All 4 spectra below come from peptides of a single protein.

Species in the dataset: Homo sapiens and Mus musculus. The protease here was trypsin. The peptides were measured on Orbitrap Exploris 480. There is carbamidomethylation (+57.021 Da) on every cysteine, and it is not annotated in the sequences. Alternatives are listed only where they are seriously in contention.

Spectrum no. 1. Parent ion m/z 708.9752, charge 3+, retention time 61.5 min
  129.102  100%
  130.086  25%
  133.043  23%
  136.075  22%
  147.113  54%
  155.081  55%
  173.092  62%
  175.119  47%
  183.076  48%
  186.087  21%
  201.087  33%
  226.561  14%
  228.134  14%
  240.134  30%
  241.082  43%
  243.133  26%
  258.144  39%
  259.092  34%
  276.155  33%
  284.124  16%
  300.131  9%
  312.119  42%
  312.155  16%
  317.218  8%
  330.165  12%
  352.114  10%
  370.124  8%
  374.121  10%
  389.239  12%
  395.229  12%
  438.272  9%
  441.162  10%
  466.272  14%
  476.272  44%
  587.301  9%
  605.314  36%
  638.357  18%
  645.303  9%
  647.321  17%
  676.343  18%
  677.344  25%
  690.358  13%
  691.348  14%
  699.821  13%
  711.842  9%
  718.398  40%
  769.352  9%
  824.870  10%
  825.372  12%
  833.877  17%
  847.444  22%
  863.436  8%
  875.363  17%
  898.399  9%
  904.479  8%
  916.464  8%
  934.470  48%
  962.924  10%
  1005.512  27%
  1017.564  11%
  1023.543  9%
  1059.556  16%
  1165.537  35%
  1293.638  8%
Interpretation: EAEEEDEKCASELESLEK (high)
Fragment assignments: 129.102 -> y1-H2O; 130.086 -> y1-NH3; 133.043 -> Imm-C(cam); 147.113 -> y1; 173.092 -> a2; 183.076 -> b2-H2O; 201.087 -> b2; 241.082 -> internal EE-H2O; 243.133 -> internal EL; 258.144 -> y2-H2O; 259.092 -> internal EE; 276.155 -> y2; 312.119 -> b3-H2O; 312.155 -> internal SEL-H2O; 330.165 -> internal SEL; 374.121 -> internal EED; 389.239 -> y3; 441.162 -> b4-H2O; 476.272 -> y4; 587.301 -> y5-H2O; 605.314 -> y5; 647.321 -> y11²⁺; 711.842 -> y12²⁺; 718.398 -> y6; 769.352 -> y13²⁺; 824.870 -> y14-H2O²⁺; 825.372 -> y14-H2O²⁺+i; 833.877 -> y14²⁺; 847.444 -> y7; 898.399 -> y15²⁺; 916.464 -> y8-H2O; 934.470 -> y8; 962.924 -> y16²⁺; 1005.512 -> y9; 1165.537 -> y10; 1293.638 -> y11

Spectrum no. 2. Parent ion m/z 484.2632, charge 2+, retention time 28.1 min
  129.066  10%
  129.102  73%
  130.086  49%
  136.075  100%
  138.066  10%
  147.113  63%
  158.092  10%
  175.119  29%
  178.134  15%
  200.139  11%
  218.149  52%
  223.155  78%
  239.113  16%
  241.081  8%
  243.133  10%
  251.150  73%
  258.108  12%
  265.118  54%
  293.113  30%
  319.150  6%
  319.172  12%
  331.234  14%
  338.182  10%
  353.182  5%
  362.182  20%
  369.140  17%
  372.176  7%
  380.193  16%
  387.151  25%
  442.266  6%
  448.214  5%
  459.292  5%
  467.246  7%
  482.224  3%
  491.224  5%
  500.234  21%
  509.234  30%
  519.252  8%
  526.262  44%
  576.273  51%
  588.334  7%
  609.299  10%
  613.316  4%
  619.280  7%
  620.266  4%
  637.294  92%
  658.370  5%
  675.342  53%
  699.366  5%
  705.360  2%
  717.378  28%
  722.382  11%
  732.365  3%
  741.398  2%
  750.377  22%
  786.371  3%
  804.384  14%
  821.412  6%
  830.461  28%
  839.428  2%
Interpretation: HLEEQIAK (high)
Fragment assignments: 129.102 -> y1-H2O; 130.086 -> y1-NH3; 147.113 -> y1; 200.139 -> y2-H2O; 218.149 -> y2; 223.155 -> a2; 243.133 -> internal LE; 251.150 -> b2; 258.108 -> internal EQ; 319.150 -> b5²⁺; 331.234 -> y3; 362.182 -> b3-H2O; 369.140 -> internal EEQ-H2O; 372.176 -> internal LEE; 380.193 -> b3; 387.151 -> internal EEQ; 442.266 -> y4-NH3; 459.292 -> y4; 491.224 -> b4-H2O; 500.234 -> internal LEEQ; 509.234 -> b4; 588.334 -> y5; 609.299 -> a5; 619.280 -> b5-H2O; 620.266 -> b5-NH3; 637.294 -> b5; 699.366 -> y6-H2O; 717.378 -> y6; 722.382 -> a6; 732.365 -> b6-H2O; 750.377 -> b6; 804.384 -> b7-NH3; 821.412 -> b7; 830.461 -> y7

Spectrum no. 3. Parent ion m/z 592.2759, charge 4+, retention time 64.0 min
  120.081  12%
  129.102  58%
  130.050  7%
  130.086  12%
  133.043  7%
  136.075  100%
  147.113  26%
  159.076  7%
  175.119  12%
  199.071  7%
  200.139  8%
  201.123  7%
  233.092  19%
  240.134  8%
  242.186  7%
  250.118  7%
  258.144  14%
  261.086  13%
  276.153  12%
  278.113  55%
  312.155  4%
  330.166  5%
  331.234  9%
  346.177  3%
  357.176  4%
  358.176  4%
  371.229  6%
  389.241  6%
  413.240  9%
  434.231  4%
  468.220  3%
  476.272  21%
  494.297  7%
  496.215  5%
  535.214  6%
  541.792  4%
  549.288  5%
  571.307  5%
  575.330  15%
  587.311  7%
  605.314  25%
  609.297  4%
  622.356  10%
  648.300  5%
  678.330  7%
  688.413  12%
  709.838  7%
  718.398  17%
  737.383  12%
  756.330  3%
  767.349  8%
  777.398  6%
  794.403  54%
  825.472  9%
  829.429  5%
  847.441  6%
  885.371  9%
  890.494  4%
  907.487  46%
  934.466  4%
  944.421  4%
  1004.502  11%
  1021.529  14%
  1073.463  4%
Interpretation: IKEAEEEDEKCASELESLEK (high)
Fragment assignments: 129.102 -> y1-H2O; 130.086 -> y1-NH3; 133.043 -> Imm-C(cam); 147.113 -> y1; 242.186 -> b2; 258.144 -> y2-H2O; 276.153 -> y2; 312.155 -> internal SEL-H2O; 330.166 -> internal SEL; 371.229 -> b3; 389.241 -> y3; 476.272 -> y4; 571.307 -> b5; 605.314 -> y5; 718.398 -> y6; 829.429 -> y7-H2O; 847.441 -> y7; 934.466 -> y8; 944.421 -> b8; 1073.463 -> b9
Apparently also in the isolation window: TGAEHLWLTR (2+), giving 159.076 -> b2; 175.119 -> y1; 496.215 -> b5; 575.330 -> y4; 609.297 -> b6; 688.413 -> y5; 825.472 -> y6

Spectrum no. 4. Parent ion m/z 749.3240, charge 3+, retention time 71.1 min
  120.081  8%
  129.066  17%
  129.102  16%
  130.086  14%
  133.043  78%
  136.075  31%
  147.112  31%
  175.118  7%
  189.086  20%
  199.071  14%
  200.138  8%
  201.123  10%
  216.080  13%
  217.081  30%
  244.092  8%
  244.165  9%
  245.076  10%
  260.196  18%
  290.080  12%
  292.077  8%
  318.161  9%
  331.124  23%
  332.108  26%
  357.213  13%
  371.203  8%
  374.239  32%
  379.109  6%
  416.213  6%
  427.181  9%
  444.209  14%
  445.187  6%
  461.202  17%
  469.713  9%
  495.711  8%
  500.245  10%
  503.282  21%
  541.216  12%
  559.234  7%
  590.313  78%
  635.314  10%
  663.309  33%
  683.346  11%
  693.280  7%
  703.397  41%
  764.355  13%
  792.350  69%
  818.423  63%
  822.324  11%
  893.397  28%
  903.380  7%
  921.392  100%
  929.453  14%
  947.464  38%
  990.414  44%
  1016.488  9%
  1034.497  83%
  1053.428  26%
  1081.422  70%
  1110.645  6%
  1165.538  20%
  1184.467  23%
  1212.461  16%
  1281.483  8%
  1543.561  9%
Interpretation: VDREYEECMSEDLSENIK (high)
Fragment assignments: 129.102 -> y1-H2O; 130.086 -> y1-NH3; 133.043 -> Imm-C(cam); 136.075 -> Imm-Y; 147.112 -> y1; 189.086 -> internal SE-CO; 199.071 -> internal SE-H2O; 201.123 -> internal LS; 217.081 -> internal SE; 244.092 -> internal EN; 245.076 -> internal ED; 260.196 -> y2; 290.080 -> internal EC; 292.077 -> internal CM; 331.124 -> internal SEN; 332.108 -> internal SED; 357.213 -> y3-NH3; 371.203 -> b3; 374.239 -> y3; 379.109 -> internal CMS; 444.209 -> internal LSEN; 461.202 -> b7²⁺; 500.245 -> b4; 503.282 -> y4; 541.216 -> b8²⁺; 590.313 -> y5; 635.314 -> a5; 663.309 -> b5; 703.397 -> y6; 764.355 -> a6; 792.350 -> b6; 818.423 -> y7; 893.397 -> a7; 903.380 -> b7-H2O; 921.392 -> b7; 929.453 -> y8-H2O; 947.464 -> y8; 1016.488 -> y9-H2O; 1034.497 -> y9; 1053.428 -> a8; 1081.422 -> b8; 1165.538 -> y10; 1184.467 -> a9; 1212.461 -> b9; 1281.483 -> b10-H2O; 1543.561 -> b12

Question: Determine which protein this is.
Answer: Kinetochore protein NDC80 homolog (NDC80, O14777, Homo sapiens).

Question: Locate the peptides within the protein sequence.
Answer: IKEAEEEDEKCASELESLEK (518-537), EAEEEDEKCASELESLEK (520-537), HLEEQIAK (599-606), VDREYEECMSEDLSENIK (607-624).

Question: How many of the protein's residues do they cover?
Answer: Sequence coverage: 46/642 residues, 7%.